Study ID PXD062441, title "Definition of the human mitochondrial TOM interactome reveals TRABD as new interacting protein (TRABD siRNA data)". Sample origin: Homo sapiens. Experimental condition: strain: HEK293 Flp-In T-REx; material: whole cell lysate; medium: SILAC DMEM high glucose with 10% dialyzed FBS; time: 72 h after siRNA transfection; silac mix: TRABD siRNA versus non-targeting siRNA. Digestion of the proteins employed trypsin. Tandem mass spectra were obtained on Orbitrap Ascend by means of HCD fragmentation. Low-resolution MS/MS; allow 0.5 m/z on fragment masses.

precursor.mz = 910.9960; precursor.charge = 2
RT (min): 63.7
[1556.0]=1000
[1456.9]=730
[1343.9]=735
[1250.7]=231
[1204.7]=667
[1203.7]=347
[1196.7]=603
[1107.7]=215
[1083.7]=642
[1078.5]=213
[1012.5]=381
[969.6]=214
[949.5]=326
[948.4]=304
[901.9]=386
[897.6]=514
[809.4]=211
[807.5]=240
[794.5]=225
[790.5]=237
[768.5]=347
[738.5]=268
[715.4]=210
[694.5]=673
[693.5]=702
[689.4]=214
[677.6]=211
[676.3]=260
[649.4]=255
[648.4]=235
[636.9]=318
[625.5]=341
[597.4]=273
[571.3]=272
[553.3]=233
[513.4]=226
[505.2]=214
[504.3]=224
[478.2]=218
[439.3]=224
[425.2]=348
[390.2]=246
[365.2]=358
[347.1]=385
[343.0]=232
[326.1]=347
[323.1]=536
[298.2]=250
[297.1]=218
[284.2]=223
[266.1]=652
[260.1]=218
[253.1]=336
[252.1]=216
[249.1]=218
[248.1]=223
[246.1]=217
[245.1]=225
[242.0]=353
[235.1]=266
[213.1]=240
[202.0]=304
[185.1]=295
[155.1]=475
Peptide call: HQVLFIADEIQTGLAR(+10.01)
P(correct): 99%
Mods: a heavy SILAC label on R16
Chemical formula: C75[13C]6H131N19[15N]4O24
Cleavages seen: 9 of 15
Protein match: Ornithine aminotransferase, mitochondrial (OAT, P04181)
Organism: Homo sapiens
Precursor neutral mass: 1819.977 Da
Peaks accounted for:
m/z 1556.0: y14
m/z 1343.9: y12
m/z 1456.9: y13
m/z 266.1: b2
m/z 1083.7: y10
m/z 1196.7: y11
m/z 897.6: y8
m/z 901.9: prec-H2O++
m/z 1012.5: y9
m/z 365.2: b3
m/z 768.5: y7
m/z 625.5: b5
m/z 185.1: y1
m/z 597.4: a5
m/z 738.5: b6
m/z 248.1: b2-H2O
m/z 478.2: b4
m/z 809.4: b7